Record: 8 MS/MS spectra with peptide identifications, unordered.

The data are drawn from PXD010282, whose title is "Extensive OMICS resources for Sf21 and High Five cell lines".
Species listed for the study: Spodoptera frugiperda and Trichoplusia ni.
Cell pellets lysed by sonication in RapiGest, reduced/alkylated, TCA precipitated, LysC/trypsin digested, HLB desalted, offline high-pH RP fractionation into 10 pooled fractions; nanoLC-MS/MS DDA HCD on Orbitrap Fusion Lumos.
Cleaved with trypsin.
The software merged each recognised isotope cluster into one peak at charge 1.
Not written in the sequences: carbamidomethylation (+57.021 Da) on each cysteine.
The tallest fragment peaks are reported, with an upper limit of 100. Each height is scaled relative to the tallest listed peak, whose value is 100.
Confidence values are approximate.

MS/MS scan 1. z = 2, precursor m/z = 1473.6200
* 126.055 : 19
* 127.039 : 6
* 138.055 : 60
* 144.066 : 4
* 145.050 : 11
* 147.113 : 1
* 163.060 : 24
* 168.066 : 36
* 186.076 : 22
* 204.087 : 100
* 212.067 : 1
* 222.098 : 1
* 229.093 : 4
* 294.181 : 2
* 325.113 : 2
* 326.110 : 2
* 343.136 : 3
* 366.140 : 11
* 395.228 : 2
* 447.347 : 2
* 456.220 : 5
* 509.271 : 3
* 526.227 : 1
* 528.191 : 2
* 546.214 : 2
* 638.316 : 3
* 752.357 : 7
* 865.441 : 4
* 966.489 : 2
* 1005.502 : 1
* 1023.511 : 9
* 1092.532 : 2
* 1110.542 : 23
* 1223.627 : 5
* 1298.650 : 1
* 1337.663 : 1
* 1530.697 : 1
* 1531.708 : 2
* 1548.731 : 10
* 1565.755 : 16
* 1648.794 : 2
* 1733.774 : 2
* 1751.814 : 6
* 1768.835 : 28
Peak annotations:
y1 +K	147.113
y2 +F	294.181
y3 +T	395.228
y4 +N	509.271
y5 +E	638.316
y6 +N	752.357
y7 +L	865.441
y8 +T	966.489
y9 +G	1023.511
y10 +S	1110.542
y11 +I	1223.627
y12 +N	1337.663
b2 +NN	229.093
b3 +N	343.136
b4 +I	456.220
y9-H2O	1005.502
y10-H2O	1092.532
b2-NH3	212.067
b3-NH3	326.110
b5-NH3	526.227
oxonium HexNAc fragment	138.055
oxonium HexNAc fragment	144.066
oxonium HexNAc-2H2O	168.066
oxonium HexNAc-H2O	186.076
oxonium HexNAc	204.087
oxonium HexHexNAc	366.140
oxonium Hex2HexNAc	528.191
Y0	1565.755
Y1	1768.835
Hits: {"NNN[Glycan:HexNAc2Hex6]ISGTLNENTFK picked at isotope +2": "90%"}

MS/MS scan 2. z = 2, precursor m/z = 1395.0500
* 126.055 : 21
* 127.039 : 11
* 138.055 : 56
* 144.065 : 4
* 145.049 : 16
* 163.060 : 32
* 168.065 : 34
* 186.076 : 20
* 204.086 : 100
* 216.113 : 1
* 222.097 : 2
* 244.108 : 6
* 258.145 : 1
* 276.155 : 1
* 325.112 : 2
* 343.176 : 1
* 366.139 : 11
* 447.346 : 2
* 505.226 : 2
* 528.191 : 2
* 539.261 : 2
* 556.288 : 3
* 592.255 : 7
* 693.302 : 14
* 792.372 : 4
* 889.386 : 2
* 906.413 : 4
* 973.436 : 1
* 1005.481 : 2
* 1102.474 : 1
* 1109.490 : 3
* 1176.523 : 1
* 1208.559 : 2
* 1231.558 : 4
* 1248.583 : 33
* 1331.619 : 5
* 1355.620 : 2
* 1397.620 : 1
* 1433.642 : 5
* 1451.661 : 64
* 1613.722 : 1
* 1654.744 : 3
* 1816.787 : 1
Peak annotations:
y2 +EK	276.155
y4 +ND	505.226
y5 +S	592.255
y6 +T	693.302
y7 +V	792.372
y8 +N	906.413
y9 +V	1005.481
b2 +GW	244.108
b3 +V	343.176
b5 +NV	556.288
b9	973.436
b10 +E	1102.474
y2-H2O	258.145
y8-NH3	889.386
b5-NH3	539.261
a2	216.113
oxonium HexNAc fragment	138.055
oxonium HexNAc fragment	144.065
oxonium HexNAc-2H2O	168.065
oxonium HexNAc-H2O	186.076
oxonium HexNAc	204.086
oxonium HexHexNAc	366.139
oxonium Hex2HexNAc	528.191
Y0	1248.583
Y1	1451.661
Y2	1654.744
Y3	1816.787
Hits: {"GWVNVTSNDEK carrying about 1541 Da of N-glycan of unsettled composition": "90%"}

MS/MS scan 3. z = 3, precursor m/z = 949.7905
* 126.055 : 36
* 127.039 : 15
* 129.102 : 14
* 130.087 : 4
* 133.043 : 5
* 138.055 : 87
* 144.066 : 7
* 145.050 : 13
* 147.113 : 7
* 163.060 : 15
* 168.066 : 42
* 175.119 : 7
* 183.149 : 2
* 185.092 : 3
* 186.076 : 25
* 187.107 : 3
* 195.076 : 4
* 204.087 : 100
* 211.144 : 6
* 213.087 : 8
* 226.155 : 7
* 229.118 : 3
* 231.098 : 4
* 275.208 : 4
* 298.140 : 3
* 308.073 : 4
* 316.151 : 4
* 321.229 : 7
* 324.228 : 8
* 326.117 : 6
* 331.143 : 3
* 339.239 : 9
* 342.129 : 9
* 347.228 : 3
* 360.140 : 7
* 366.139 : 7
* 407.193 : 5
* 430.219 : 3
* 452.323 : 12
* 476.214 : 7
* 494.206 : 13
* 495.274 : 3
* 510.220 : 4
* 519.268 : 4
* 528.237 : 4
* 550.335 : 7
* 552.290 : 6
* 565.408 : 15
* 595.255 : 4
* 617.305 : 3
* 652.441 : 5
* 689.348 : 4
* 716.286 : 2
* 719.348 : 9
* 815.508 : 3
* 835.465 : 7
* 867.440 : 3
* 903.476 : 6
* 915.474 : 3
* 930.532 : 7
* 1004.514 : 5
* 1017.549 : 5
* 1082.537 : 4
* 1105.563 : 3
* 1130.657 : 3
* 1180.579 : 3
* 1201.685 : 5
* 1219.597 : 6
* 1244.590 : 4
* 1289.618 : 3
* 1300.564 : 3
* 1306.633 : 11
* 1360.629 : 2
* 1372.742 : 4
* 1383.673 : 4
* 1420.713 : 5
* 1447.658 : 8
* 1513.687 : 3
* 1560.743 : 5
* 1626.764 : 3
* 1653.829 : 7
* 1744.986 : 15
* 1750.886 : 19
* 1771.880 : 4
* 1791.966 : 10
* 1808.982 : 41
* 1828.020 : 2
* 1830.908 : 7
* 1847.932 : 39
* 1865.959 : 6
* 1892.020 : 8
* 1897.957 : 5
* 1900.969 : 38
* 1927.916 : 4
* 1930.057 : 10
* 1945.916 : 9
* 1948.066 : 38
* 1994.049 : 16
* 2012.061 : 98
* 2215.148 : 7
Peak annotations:
y1 +K	147.113
y3 +TV	347.228
y11	1244.590
b2 +KP	226.155
b3 +L	339.239
b4 +L	452.323
b5 +L	565.408
b6 +S	652.441
b7 +Y	815.508
b8 +D	930.532
b10 +SL	1130.657
b11 +A	1201.685
y1-H2O	129.102
y1-NH3	130.087
y11-CH4SO	1180.579
b3-H2O	321.229
oxonium HexNAc fragment	138.055
oxonium HexNAc fragment	144.066
oxonium HexNAc-2H2O	168.066
oxonium HexNAc-H2O	186.076
oxonium HexNAc	204.087
oxonium HexHexNAc	366.139
Y0	1808.982
Y1	2012.061
Y2	2215.148
internal-PL-CO	183.149
internal-PL	211.144
internal-DSL-H2O	298.140
internal-DSL	316.151
internal-PLL	324.228
Hits: {"KPLLLSYDSLANM[Oxidation]TVK, glycosylated (about 1038 Da of glycan, composition uncertain)": "90%"}

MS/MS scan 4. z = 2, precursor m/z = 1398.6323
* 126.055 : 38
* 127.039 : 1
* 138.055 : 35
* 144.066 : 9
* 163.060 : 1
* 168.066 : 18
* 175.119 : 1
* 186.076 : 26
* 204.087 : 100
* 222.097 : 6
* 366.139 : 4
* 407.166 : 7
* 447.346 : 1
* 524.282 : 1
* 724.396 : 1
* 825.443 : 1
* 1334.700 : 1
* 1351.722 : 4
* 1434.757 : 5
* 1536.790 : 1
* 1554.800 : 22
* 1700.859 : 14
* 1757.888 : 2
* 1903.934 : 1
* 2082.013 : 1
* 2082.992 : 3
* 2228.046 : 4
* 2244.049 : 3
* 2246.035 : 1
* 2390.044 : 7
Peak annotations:
y1 +R	175.119
y4 +SYV	524.282
y6 +SL	724.396
y7 +T	825.443
oxonium HexNAc fragment	138.055
oxonium HexNAc fragment	144.066
oxonium HexNAc-2H2O	168.066
oxonium HexNAc-H2O	186.076
oxonium HexNAc	204.087
oxonium HexHexNAc	366.139
Y0	1351.722
Y1	1554.800
Y1+Fuc	1700.859
Y2	1757.888
Y2+Fuc	1903.934
Y4	2082.013
Y5	2244.049
Hits: {"LVEN[Glycan:HexNAc4Hex3Fuc1]ATSLSYVR": "90%"}

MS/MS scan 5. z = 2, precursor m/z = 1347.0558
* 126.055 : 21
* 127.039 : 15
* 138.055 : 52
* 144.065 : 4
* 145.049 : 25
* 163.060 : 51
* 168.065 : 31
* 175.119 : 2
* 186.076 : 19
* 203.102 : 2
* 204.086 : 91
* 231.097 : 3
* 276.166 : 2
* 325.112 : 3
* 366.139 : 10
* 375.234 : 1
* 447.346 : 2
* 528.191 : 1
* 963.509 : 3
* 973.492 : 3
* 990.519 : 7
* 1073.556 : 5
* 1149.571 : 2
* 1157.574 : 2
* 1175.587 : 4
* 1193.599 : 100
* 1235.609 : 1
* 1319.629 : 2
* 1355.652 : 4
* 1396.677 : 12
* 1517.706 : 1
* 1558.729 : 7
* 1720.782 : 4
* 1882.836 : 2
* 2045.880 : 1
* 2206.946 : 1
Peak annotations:
y1 +R	175.119
y2 +T	276.166
y3 +V	375.234
b2 +TE	231.097
a2	203.102
oxonium HexNAc fragment	138.055
oxonium HexNAc fragment	144.065
oxonium HexNAc-2H2O	168.065
oxonium HexNAc-H2O	186.076
oxonium HexNAc	204.086
oxonium HexHexNAc	366.139
oxonium Hex2HexNAc	528.191
Y0	990.519
Y1	1193.599
Y2	1396.677
Y3	1558.729
Y4	1720.782
Y5	1882.836
Hits: {"TESALN[Glycan:HexNAc2Hex8]VTR": "90%"}

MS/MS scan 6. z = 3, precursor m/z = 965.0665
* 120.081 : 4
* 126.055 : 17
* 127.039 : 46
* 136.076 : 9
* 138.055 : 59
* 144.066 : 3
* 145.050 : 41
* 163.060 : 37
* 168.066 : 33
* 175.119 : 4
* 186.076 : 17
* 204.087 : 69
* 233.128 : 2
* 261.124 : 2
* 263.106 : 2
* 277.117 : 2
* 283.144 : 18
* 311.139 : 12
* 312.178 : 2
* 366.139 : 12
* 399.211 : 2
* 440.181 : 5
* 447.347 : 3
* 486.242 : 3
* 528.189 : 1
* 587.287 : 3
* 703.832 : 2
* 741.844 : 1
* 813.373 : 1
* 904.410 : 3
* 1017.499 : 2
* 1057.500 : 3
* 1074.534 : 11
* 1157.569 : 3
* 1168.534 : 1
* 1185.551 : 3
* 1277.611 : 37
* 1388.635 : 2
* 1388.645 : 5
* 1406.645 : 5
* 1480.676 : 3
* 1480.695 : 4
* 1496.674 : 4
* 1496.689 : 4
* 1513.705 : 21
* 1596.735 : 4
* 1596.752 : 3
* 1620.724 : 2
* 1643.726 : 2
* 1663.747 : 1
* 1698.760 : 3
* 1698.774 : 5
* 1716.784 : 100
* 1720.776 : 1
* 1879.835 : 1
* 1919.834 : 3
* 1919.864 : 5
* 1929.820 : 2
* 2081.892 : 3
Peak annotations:
y1 +R	175.119
y2 +H	312.178
y3 +S	399.211
y4 +S	486.242
y5 +T	587.287
y9	1074.534
b2 +YF	311.139
b3 +E	440.181
y9-NH3	1057.500
a2	283.144
oxonium HexNAc fragment	138.055
oxonium HexNAc fragment	144.066
oxonium HexNAc-2H2O	168.066
oxonium HexNAc-H2O	186.076
oxonium HexNAc	204.087
oxonium HexHexNAc	366.139
oxonium Hex2HexNAc	528.189
Y0	1513.705
Y1	1716.784
Y2	1919.864
internal-PY-CO	233.128
internal-PY	261.124
internal-FE	277.117
imm F	120.081
imm Y	136.076
Hits: {"YFEPYLN[Glycan:HexNAc2Hex6]TSSHR picked at isotope +1": "90%"}

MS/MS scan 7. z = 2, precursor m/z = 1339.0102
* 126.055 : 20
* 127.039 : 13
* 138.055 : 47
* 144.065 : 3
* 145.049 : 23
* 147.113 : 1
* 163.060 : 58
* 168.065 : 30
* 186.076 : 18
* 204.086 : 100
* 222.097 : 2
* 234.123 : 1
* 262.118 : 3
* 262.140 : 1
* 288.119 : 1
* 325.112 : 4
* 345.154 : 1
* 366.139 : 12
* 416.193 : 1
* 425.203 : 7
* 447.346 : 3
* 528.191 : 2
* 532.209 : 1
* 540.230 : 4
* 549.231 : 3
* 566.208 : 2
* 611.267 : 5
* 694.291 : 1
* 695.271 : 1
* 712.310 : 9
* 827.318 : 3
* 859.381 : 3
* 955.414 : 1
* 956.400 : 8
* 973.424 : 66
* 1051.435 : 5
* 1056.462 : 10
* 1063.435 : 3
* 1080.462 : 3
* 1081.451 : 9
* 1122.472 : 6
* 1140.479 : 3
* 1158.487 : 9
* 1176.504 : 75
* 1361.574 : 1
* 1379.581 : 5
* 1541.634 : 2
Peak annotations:
y1 +K	147.113
y2 +D	262.140
y3 +Y	425.203
y4 +D	540.230
y5 +A	611.267
y6 +T	712.310
y7 +F	859.381
b2 +NF	262.118
b5 +TAD	549.231
b7 +YD	827.318
b3-H2O	345.154
b4-H2O	416.193
b5-NH3	532.209
b6-H2O	694.291
b6-NH3	695.271
a2	234.123
oxonium HexNAc fragment	138.055
oxonium HexNAc fragment	144.065
oxonium HexNAc-2H2O	168.065
oxonium HexNAc-H2O	186.076
oxonium HexNAc	204.086
oxonium HexHexNAc	366.139
oxonium Hex2HexNAc	528.191
Y0	973.424
Y1	1176.504
Y2	1379.581
Y3	1541.634
internal-TAD	288.119
Hits: {"N[Glycan:HexNAc2Hex8]FTADYDK picked at isotope +1": "90%"}

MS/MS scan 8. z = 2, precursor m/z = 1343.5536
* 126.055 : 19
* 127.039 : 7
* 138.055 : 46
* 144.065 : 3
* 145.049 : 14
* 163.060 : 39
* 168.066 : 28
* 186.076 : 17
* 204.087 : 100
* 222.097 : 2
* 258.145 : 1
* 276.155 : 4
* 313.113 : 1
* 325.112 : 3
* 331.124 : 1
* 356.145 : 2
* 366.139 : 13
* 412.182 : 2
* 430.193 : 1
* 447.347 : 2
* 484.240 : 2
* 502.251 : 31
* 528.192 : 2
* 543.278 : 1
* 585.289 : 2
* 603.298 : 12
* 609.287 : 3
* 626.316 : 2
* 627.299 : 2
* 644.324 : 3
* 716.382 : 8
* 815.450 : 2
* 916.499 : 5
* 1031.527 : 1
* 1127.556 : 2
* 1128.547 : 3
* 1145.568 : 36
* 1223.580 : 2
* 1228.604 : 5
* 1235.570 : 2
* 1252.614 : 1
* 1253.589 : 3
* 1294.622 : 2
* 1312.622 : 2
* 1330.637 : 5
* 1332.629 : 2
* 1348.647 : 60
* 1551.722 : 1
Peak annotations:
y2 +EK	276.155
y4 +PE	502.251
y5 +T	603.298
y6 +L	716.382
y7 +V	815.450
y8 +T	916.499
y9 +D	1031.527
b3 +NDT	331.124
b4 +V	430.193
b5 +L	543.278
b6 +T	644.324
y2-H2O	258.145
y4-H2O	484.240
y5-H2O	585.289
b3-H2O	313.113
b4-H2O	412.182
b6-H2O	626.316
b6-NH3	627.299
oxonium HexNAc fragment	138.055
oxonium HexNAc fragment	144.065
oxonium HexNAc-2H2O	168.066
oxonium HexNAc-H2O	186.076
oxonium HexNAc	204.087
oxonium HexHexNAc	366.139
oxonium Hex2HexNAc	528.192
Y0	1145.568
Y1	1348.647
Y2	1551.722
internal-PEE	356.145
Hits: {"N[Glycan:HexNAc2Hex7]DTVLTPEEK": "90%"}